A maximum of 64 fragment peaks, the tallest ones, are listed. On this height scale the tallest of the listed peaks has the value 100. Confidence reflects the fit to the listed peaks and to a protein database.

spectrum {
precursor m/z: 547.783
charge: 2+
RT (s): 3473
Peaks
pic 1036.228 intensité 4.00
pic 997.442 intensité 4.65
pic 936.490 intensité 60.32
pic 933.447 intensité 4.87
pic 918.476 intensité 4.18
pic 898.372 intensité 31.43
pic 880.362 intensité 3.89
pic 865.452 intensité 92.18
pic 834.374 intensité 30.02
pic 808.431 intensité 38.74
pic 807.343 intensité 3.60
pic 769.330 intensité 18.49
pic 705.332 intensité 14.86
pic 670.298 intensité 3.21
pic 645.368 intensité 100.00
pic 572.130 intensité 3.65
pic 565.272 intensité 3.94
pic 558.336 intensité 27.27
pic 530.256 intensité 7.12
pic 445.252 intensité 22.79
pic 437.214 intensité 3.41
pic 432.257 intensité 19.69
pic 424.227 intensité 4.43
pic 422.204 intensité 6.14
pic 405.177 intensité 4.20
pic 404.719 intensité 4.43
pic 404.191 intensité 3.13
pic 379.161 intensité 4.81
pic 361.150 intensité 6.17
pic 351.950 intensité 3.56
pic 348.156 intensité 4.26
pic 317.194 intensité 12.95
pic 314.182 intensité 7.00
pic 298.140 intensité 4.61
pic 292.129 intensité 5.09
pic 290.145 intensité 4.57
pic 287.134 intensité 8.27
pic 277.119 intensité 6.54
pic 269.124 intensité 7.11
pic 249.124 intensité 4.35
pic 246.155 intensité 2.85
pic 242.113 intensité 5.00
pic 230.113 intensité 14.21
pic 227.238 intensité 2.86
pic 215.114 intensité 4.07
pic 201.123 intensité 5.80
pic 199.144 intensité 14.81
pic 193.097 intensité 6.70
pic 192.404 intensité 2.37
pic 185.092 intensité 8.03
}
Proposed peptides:
1. SAAGYSLQAAR | 99%
Modified residues: none | Calculated mass: 1093.5516 Da | Explained intensity: 63% | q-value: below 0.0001 | Species: Chlorobaculum tepidum | Precursor neutral mass: 1093.551 Da
Fragment matches:
internal SL: 201.123
b3: 230.113
y2: 246.155
b4-H2O: 269.124
b4: 287.134
internal AGY: 292.129
y6-H2O++: 314.182
y3: 317.194
internal AGYS: 379.161
y7++: 404.719
y8-H2O++: 424.227
y4: 445.252
y5: 558.336
y6: 645.368
y7: 808.431
y8: 865.452
y9-H2O: 918.476
y9: 936.490
Further peaks fit a co-eluting peptide: VVEGM(+15.99)QFDR/2 at m/z 548.76, with b2 199.144, y2 290.145, y3 437.214, y4 565.272, y6 769.330, y7 898.372, y8 997.442

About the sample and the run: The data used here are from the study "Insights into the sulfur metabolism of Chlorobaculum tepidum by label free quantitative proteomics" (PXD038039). The sample was sourced from Chlorobaculum tepidum TLS. The sample: material: whole cell lysate; time: 20 hours post incubation. The protein sample was treated with trypsin for digestion. Ions fragmented via HCD.